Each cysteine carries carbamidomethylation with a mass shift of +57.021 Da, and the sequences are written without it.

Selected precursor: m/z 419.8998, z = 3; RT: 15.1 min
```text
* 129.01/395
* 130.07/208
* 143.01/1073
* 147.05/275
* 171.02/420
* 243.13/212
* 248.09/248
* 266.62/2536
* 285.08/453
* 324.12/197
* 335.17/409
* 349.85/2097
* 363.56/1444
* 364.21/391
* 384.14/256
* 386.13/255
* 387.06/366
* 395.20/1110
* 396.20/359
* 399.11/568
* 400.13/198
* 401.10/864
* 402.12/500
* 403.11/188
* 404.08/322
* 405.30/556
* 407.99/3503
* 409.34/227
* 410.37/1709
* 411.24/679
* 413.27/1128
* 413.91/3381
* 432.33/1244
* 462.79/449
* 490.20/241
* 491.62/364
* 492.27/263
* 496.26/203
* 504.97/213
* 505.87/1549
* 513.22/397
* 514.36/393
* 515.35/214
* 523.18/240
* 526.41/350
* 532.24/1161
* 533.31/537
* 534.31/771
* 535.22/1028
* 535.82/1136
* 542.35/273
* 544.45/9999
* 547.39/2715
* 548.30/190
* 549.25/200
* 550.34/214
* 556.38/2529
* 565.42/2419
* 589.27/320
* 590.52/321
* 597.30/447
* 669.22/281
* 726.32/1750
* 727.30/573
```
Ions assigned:
y1 147.05
y2 248.09
y3 395.20
y4 532.24
y4^2 266.62
y5 669.22
y5^2 335.17
y7^2 462.79
y8^2 544.45
y9^3 401.10
b2 171.02
b4 490.20
b5 589.27
b6 726.32
b7^2 432.33
b8^2 505.87
b9^2 556.38
y8-H2O^2 535.22
b9-H2O^2 547.39
a2 143.01
b6^2 or y8^3 363.56
precursor-H2O^3 413.91
y3 M+1 396.20
y4 M+1 533.31
b6 M+1 727.30
Interpretation: GLYRVHHFTK
Certainty: 99%
Other possibilities: none in contention
Theoretical neutral mass: 1256.6778 Da; Residues the ladder does not order: none

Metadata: Sample details: run type: standard; material: synthetic tryptic peptide pool. Instrument and fragmentation method: Orbitrap Fusion ETD, CID. The fragment scans are low resolution (about ±0.5 m/z). The peptides are synthetic standards.